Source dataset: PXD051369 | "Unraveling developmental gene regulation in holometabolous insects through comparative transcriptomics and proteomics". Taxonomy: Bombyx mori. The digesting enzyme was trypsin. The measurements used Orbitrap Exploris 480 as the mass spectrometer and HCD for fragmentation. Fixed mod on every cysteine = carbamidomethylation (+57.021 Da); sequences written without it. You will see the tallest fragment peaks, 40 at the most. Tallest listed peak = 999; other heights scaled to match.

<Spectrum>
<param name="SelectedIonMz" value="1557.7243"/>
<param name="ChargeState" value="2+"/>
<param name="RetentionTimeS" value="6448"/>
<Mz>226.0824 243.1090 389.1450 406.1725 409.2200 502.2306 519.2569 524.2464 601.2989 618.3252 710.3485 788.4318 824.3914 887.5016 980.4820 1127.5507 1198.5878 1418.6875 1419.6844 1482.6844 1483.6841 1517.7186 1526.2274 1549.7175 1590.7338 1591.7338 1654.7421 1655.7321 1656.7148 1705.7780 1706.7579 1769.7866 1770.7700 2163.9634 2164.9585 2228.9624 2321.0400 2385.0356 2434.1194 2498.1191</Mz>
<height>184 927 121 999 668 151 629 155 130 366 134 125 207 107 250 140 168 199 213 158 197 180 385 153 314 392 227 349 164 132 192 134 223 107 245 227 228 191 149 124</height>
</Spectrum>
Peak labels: 409.2200 y3 +SFR; 524.2464 y4 +D; 710.3485 y6 +SV; 824.3914 y7 +N; 980.4820 y9 +GV; 1127.5507 y10 +F; 1198.5878 y11 +A; 1482.6844 y13 +HM(+15.99); 1654.7421 y15 +GD; 243.1090 b2 +NQ; 406.1725 b3 +Y; 519.2569 b4 +L; 618.3252 b5 +V; 788.4318 b7 +LG; 887.5016 b8 +V; 1418.6875 y13-CH4SO; 1590.7338 y15-CH4SO; 2163.9634 y20-CH4SO; 226.0824 b2-NH3; 389.1450 b3-NH3; 502.2306 b4-NH3; 601.2989 b5-NH3; 1419.6844 y13-CH4SO iso1; 1483.6841 y13 iso1; 1591.7338 y15-CH4SO iso1; 1655.7321 y15 iso1; 2164.9585 y20-CH4SO iso1
First choice: NQYLVLGVGTNWN(+0.98)GDHM(+15.99)AFGVNSVDSFR (0.85) / NQYLVLGVGTNWN(+0.98)GDH(+15.99)MAFGVNSVDSFR (0.05)
These differ only in where the modification sits.
Mods: deamidation on N13 and oxidation on M17 | Molecular formula: C137H200N38O44S | Theoretical neutral mass: 3113.4301 Da | Error: +1.3 ppm | Cleavages seen: 15 of 27 | Order not shown by the fragments: N1-Q2, L6-G7, G9-N13, G14-D15, H16-M17, G20-V21, S23-V24, S26-R28